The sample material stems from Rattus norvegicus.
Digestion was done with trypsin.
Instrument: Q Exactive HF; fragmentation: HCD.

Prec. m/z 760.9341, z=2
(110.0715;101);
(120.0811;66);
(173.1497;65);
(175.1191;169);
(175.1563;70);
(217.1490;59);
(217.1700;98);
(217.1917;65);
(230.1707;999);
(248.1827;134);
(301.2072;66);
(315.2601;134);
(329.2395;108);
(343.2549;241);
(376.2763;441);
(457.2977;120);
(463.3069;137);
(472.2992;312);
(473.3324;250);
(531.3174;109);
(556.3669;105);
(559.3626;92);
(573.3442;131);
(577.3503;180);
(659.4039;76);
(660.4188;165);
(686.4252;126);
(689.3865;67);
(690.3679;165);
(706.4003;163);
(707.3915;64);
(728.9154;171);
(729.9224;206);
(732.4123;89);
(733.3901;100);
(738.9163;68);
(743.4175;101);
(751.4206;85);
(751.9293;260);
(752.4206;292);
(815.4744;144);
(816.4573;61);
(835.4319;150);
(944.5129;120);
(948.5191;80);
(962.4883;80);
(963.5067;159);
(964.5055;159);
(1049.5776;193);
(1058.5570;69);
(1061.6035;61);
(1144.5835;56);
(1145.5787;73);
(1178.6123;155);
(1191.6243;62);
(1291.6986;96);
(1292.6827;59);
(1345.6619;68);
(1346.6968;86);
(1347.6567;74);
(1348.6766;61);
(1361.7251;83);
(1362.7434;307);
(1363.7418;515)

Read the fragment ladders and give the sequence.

A neutral mass of 1519.854 Da follows from the precursor at m/z 760.9341 with charge 2+.

y series, C-terminal residue first, counted from water plus a proton (19.018):
y1 376.2763: +357.2585 = K(+229.16)
y2 463.3069: +87.0306 = S
y3 577.3503: +114.0434 = N
y4 706.4003: +129.0500 = E
y5 835.4319: +129.0316 = E
y6 948.5191: +113.0872 = L/I
y7 1049.5776: +101.0585 = T
y8 1178.6123: +129.0347 = E
The whole peptide (MH+) lies 342.25 above the last y ion, matching L/I with the terminal +229.16

Reading from the N-terminal end, the b series starts at a proton (1.007):
b1 343.2549: +342.2476 = L/I with the terminal +229.16
b2 472.2992: +129.0443 = E
b3 573.3442: +101.0450 = T
b4 686.4252: +113.0810 = L/I
b5 815.4744: +129.0492 = E
b6 944.5129: +129.0385 = E
b7 1058.5570: +114.0441 = N
b8 1145.5787: +87.0217 = S
Beyond the last b ion, up to the whole peptide (MH+, less water): 357.27 = K(+229.16)

Matched to (+229.16)-LETLEENSK(+229.16), 1519.850 Da calc. Caveat: nothing in these steps tells L from I.

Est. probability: 0.99
Fragment ions: 230.1707 [tag ion], 315.2601 [a1], 343.2549 [b1], 376.2763 [y1], 463.3069 [y2], 472.2992 [b2], 573.3442 [b3], 577.3503 [y3], 686.4252 [b4], 706.4003 [y4], 751.9293 [prec-H2O++], 752.4206 [prec-NH3++], 815.4744 [b5], 835.4319 [y5], 944.5129 [b6], 948.5191 [y6], 1049.5776 [y7], 1058.5570 [b7], 1145.5787 [b8], 1178.6123 [y8]